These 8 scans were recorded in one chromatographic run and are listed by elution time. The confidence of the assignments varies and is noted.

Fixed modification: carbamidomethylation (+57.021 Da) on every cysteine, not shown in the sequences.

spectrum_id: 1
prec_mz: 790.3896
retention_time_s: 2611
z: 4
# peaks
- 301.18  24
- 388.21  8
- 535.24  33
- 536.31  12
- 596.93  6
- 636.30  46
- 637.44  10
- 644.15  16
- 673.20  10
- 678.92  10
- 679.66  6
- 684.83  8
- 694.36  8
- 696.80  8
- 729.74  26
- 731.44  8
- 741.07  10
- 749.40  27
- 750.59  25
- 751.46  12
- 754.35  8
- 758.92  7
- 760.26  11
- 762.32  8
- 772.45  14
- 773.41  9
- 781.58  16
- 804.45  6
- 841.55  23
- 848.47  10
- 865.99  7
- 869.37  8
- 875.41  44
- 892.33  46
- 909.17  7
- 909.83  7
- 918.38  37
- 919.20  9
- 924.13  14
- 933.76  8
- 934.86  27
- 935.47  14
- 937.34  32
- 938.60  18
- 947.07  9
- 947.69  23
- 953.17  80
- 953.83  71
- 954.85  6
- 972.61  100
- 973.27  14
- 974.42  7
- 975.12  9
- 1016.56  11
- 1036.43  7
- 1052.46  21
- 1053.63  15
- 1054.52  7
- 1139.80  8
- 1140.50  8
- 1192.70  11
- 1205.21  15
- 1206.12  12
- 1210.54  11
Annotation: 301.18 y3, 388.21 y4, 535.24 y5, 536.31 y5 M+1, 636.30 y6, 637.44 y6 M+1, 694.36 b12++, 731.44 y7-H2O, 749.40 y7, 760.26 b21+++, 841.55 b23+++, 875.41 b24+++, 918.38 b16++, 937.34 y9, 953.17 b26+++, 1052.46 y10, 1139.80 b21++, 1205.21 b22++, 1210.54 y12
Candidates, best first:
1. RYRLPSNVDQSALSCSLSADGMLTFSGPK at M+1, 0.75
2. RYRLPSN[Deamidated]VDQSALSCSLSADGMLTFSGPK, 0.05
Deamidation and a 13C precursor both add about 1 Da.

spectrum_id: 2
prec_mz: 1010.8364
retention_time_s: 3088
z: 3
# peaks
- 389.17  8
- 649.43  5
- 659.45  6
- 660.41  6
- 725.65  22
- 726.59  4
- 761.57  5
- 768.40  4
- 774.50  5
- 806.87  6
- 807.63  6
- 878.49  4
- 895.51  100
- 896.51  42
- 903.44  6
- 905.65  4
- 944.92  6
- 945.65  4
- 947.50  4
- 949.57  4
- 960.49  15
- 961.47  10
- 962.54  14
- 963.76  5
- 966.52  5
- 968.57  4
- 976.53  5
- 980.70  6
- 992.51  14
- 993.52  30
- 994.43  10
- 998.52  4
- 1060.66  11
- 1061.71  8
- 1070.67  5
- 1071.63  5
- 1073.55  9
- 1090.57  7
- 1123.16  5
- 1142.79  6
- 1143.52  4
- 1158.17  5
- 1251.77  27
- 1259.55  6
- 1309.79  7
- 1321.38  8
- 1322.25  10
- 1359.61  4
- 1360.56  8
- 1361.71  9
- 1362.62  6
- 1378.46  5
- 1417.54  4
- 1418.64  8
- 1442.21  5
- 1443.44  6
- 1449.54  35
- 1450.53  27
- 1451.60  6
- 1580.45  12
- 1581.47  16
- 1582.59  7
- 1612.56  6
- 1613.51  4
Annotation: 389.17 y3, 649.43 y5, 725.65 y12++, 768.40 b8-H2O, 806.87 y13++, 944.92 y15++, 962.54 y8, 1071.63 b10, 1073.55 y9-NH3, 1090.57 y9, 1123.16 y18++, 1321.38 b23++, 1418.64 b13, 1449.54 y12, 1450.53 y12 M+1
Candidates, best first:
1. SVKVEN[Deamidated]GAWVAFEYPDFQGQQFILEK, 0.85
Cleavages seen: 9 of 25
Organism: Rattus norvegicus

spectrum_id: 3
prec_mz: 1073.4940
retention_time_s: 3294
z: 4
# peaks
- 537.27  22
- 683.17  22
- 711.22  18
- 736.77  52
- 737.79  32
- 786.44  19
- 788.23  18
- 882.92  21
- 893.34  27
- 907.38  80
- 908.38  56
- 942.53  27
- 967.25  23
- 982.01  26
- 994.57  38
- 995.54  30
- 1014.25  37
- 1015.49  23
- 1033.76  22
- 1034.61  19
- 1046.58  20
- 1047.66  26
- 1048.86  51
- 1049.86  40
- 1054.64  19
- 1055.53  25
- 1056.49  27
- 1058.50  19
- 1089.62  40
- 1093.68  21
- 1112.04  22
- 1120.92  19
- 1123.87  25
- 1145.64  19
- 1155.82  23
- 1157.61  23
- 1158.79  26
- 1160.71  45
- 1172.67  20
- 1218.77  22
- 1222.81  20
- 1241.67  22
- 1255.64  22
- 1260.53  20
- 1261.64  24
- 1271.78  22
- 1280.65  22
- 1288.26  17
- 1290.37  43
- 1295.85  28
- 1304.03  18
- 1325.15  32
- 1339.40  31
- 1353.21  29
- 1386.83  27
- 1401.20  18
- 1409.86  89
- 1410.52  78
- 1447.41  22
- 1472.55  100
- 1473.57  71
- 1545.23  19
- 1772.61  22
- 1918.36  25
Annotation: 537.27 y4, 736.77 y12++, 942.53 y7, 994.57 y17++, 1014.25 y18-H2O++, 1046.58 b9, 1089.62 y8, 1123.87 b19++, 1145.64 b10, 1160.71 y9, 1260.53 b11, 1353.21 b24++, 1409.86 b25++, 1472.55 y12, 1473.57 y12 M+1
Candidates, best first:
1. MMTLAEQQLVDCAQNFNNHGCQGGLPSQAFEYILYNK at M+1, 0.85
Cleavages seen: 11 of 36
Organism: Rattus norvegicus

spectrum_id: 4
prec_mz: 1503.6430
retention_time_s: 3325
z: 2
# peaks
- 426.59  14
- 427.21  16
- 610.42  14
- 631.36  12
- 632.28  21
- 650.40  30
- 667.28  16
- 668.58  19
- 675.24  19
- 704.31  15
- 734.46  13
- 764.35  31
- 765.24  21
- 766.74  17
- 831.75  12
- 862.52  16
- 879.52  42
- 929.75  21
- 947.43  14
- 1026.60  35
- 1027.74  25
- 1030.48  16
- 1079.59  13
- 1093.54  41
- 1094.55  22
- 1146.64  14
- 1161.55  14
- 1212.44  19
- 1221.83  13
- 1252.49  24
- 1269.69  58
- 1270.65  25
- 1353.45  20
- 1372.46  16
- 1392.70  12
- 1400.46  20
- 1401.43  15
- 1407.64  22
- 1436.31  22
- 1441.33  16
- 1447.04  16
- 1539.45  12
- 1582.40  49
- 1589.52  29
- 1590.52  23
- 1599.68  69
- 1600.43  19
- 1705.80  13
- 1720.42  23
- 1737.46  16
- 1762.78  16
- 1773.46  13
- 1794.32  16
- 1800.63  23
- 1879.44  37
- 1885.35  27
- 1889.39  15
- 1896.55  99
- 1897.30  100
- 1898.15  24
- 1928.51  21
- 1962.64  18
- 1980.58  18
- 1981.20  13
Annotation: 427.21 b3-NH3, 632.28 y6-H2O, 650.40 y6, 764.35 y7, 862.52 y8-NH3, 879.52 y8, 947.43 b7, 1026.60 y9, 1027.74 y9 M+1, 1030.48 y18++, 1093.54 b8-NH3, 1094.55 b8-NH3 M+1, 1212.44 y10, 1269.69 y11, 1270.65 y11 M+1, 1400.46 y12, 1401.43 y12 M+1, 1407.64 b11, 1599.68 y14, 1896.55 y17
Candidates, best first:
1. QWEICDDYPSLQAMGWFN[Deamidated]NEVGSMK, 0.45
2. QWEICDDYPSLQAMGWFNN[Deamidated]EVGSMK, 0.45
Localization is not certain.
Organism: Rattus norvegicus

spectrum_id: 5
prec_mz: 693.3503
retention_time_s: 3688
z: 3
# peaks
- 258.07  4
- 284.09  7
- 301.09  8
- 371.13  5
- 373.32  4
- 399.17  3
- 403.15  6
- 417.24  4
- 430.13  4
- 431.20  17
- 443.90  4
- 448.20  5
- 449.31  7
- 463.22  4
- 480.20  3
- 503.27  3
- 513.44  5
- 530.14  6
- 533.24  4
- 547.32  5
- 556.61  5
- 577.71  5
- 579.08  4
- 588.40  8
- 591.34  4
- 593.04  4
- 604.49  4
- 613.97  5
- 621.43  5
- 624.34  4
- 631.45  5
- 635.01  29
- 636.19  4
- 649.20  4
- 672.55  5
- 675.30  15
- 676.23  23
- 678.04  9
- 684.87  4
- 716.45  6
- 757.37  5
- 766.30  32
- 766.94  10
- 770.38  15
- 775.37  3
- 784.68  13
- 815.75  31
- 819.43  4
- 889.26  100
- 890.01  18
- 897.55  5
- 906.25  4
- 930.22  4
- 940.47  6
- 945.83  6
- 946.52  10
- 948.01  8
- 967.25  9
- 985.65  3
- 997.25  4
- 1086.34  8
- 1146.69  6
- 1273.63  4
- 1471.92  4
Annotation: 284.09 b2-NH3, 301.09 b2, 430.13 b3-H2O, 431.20 b3-NH3, 448.20 b3, 530.14 b4-NH3, 635.01 y10++, 675.30 y11-H2O++, 766.30 y12++, 770.38 y6, 815.75 y13++, 889.26 y14++
Candidates, best first:
1. WNFVYVFHTLGQYFQK at M+1, 0.90
Cleavages seen: 5 of 15
Organism: Rattus norvegicus

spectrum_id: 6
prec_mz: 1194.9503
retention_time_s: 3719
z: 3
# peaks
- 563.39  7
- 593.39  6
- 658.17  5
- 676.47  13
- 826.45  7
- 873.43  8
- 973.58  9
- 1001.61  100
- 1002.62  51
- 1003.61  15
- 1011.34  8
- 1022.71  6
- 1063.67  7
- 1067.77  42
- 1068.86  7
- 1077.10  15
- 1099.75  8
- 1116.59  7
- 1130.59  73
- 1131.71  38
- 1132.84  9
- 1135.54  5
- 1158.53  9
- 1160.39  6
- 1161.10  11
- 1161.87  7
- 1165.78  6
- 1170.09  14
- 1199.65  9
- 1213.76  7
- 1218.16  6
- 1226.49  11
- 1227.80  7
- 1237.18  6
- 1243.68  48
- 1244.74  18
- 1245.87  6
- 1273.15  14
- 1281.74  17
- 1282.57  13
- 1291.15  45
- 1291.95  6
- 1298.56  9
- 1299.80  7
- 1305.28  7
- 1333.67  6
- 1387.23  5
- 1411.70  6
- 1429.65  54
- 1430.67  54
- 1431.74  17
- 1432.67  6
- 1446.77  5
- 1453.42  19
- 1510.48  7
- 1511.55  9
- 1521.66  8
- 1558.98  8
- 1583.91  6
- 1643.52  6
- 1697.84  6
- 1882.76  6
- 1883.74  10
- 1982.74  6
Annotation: 563.39 y5, 676.47 y6, 1001.61 y9, 1002.62 y9 M+1, 1067.77 y18++, 1077.10 b20++, 1130.59 y10, 1131.71 y10 M+1, 1161.10 b21-H2O++, 1170.09 b21++, 1226.49 b22++ or y11-NH3, 1243.68 y11, 1244.74 y11 M+1, 1291.15 b23++, 1411.70 y12-H2O, 1429.65 y12, 1430.67 y12 M+1, 1510.48 b27++, 1583.91 b28++
Candidates, best first:
1. N[Deamidated]LVTLPHTTATAILCSDETIWLEPEVLFSGPR at M+1, 0.80
2. NLVTLPHTTATAILCSDETIWLEPEVLFSGPR at M+2, 0.05
Deamidation and a 13C precursor both add about 1 Da.
Organism: Rattus norvegicus

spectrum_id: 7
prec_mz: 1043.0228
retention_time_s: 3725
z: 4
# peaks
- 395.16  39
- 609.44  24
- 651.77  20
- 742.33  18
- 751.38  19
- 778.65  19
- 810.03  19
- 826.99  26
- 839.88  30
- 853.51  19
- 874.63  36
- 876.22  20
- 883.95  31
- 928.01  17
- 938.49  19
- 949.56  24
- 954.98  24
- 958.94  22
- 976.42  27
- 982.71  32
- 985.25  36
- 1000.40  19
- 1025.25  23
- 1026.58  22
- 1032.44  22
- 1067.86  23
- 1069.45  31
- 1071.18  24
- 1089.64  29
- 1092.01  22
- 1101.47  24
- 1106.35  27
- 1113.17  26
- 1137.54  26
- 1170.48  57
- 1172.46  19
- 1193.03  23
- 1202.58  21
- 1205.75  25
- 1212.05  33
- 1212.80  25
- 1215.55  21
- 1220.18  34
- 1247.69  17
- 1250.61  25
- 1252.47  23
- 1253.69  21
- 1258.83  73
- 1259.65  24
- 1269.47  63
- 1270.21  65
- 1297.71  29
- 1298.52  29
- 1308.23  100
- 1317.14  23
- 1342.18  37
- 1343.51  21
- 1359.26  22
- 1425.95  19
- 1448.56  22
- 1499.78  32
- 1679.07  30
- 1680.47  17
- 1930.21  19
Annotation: 395.16 y3, 609.44 y5, 742.33 b14++, 826.99 b16++, 853.51 y7 or b8-NH3, 883.95 b17++, 982.71 y8, 1025.25 b20-H2O++, 1069.45 y9, 1092.01 y19-H2O++, 1101.47 y19++, 1170.48 y10, 1193.03 y21-H2O++, 1212.05 b23++, 1247.69 y34+++, 1258.83 y22++ or b35+++, 1269.47 b24++, 1297.71 b25++, 1308.23 y23++, 1343.51 y24++, 1499.78 b28++
Candidates, best first:
1. NILSTPIMNGKDVVAVIMAVNKLDGPCFTSEDEDVFTK at M+1, 0.50
2. NILSTPIMN[Deamidated]GKDVVAVIMAVNKLDGPCFTSEDEDVFTK, 0.35
3. N[Deamidated]ILSTPIMNGKDVVAVIMAVNKLDGPCFTSEDEDVFTK, 0.05
Deamidation and a 13C precursor both add about 1 Da.
Organism: Rattus norvegicus

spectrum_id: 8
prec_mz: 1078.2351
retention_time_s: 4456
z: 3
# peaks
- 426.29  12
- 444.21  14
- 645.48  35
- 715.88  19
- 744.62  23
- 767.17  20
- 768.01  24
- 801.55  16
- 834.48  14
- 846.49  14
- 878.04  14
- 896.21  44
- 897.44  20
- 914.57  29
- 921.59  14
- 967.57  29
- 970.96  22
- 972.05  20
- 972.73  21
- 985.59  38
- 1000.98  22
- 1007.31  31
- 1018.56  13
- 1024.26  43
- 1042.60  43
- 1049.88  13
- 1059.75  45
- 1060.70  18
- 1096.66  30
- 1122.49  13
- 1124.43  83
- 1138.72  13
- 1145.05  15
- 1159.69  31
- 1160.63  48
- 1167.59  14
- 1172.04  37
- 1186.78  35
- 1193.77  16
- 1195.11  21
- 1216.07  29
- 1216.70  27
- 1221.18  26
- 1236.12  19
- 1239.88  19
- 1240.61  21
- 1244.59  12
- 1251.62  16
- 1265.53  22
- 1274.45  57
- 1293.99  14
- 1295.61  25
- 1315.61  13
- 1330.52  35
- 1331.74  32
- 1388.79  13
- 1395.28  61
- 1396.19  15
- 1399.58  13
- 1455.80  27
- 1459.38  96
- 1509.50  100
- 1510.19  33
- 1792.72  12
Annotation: 426.29 b5-H2O, 444.21 b5, 645.48 y5, 744.62 y6, 801.55 b8, 896.21 y15++, 914.57 b9, 967.57 b10-H2O, 985.59 b10, 1024.26 y17++, 1042.60 y9, 1059.75 y18++, 1096.66 b11-H2O, 1124.43 y19++, 1159.69 y20++, 1167.59 b12-H2O, 1195.11 b22++, 1216.07 y21++, 1244.59 b23++, 1295.61 b13-H2O, 1330.52 y23++, 1399.58 b26-H2O++, 1455.80 b27-H2O++, 1509.50 y27++
Candidates, best first:
1. TLTGAELDLAEAQQQIQHLEAQVVEVLER at M+1, 0.99
Cleavages seen: 13 of 28
Organism: Rattus norvegicus

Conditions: The sample under study is from Rattus norvegicus. Sample conditions: strain: Brown Norway; material: retina. The proteins had been digested by trypsin. The spectra were recorded on LTQ Orbitrap Velos. Fragment tolerance: 0.5 m/z.